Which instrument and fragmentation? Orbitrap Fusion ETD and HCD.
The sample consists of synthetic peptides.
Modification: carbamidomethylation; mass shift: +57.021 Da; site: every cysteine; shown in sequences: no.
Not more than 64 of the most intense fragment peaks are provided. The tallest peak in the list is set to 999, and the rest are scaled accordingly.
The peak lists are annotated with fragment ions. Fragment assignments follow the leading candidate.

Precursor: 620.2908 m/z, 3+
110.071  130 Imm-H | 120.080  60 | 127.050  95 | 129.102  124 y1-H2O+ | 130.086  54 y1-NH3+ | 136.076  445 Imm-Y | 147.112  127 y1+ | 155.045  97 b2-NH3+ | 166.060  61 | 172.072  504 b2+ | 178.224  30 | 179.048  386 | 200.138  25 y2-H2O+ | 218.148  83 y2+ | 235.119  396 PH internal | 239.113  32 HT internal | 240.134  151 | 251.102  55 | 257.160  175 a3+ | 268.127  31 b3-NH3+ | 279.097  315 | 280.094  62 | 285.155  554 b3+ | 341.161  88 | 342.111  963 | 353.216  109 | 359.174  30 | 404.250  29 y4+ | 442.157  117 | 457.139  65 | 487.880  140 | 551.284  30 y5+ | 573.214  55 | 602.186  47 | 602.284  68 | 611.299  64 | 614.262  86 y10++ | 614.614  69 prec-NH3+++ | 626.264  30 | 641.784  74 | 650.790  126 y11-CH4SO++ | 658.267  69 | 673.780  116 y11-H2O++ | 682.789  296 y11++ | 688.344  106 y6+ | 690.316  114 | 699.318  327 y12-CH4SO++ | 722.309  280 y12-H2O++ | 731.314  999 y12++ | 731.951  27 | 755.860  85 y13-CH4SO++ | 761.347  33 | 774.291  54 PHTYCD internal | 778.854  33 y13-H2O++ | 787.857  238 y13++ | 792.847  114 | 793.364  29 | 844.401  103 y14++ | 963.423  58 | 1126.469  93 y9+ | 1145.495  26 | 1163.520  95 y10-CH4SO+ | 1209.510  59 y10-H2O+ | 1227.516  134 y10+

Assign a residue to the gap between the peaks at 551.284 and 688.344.
The peaks are 137.060 apart, matching histidine (H) with residue mass 137.059.

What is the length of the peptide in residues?
Residue count: 16.

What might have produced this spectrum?
GNILPHTYCDHM(ox)SVAK
Match probability: 0.99
Also possible: none in contention

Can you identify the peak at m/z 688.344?
m/z 688.344 = y6+; the last 6 residues (HMSVAK), charge 1+.